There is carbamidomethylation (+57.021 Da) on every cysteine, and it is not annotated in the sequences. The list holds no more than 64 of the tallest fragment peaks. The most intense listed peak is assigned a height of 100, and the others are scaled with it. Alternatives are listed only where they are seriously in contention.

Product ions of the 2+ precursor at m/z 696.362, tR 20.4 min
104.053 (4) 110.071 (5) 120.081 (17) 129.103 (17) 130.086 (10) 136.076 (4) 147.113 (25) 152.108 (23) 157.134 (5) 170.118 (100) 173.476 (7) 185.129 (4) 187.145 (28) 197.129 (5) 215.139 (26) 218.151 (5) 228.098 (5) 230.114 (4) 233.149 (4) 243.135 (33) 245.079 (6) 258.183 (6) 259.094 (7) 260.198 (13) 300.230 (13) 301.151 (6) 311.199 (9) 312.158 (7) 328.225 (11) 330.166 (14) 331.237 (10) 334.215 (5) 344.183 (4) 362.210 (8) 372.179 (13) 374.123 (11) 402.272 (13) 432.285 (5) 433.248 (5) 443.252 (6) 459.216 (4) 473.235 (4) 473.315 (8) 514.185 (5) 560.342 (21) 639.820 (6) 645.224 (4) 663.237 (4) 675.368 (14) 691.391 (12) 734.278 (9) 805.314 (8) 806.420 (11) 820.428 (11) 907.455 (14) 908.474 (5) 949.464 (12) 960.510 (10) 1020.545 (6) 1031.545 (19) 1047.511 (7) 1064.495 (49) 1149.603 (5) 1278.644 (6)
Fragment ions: 147.113 is y1, 260.198 is y2, 331.237 is y3, 402.272 is y4, 473.315 is y5, 560.342 is y6, 691.391 is y7, 820.428 is y8, 949.464 is y9, 1064.495 is y10, 1278.644 is y11, 639.820 is y11²⁺, 328.225 is b2, 443.252 is b3, 129.103 is y1-H2O, 130.086 is y1-NH3, 311.199 is b2-NH3, 300.230 is a2, 230.114 is SAA internal, 301.151 is SAAA internal, 374.123 is DEE internal, 104.053 is imm(M)
Leading candidate: LK[+86.0368]DEEMSAAAIK
Confidence: 90%
Alternative assignments: none in contention
Mods: hydroxyisobutyrylation on K2
Elemental formula: C59H102N14O22S
Intensity explained: 37%
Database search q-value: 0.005
Protein: Rho-associated protein kinase 2 (Rock2, P70336)
Location: 1006-1017
Neutral mass: 1390.709 Da

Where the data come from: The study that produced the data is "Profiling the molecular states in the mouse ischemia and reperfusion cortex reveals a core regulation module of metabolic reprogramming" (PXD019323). Taxon: Mus musculus. Digested with trypsin. Spectra were acquired by HCD fragmentation; the instrument was Q Exactive Plus.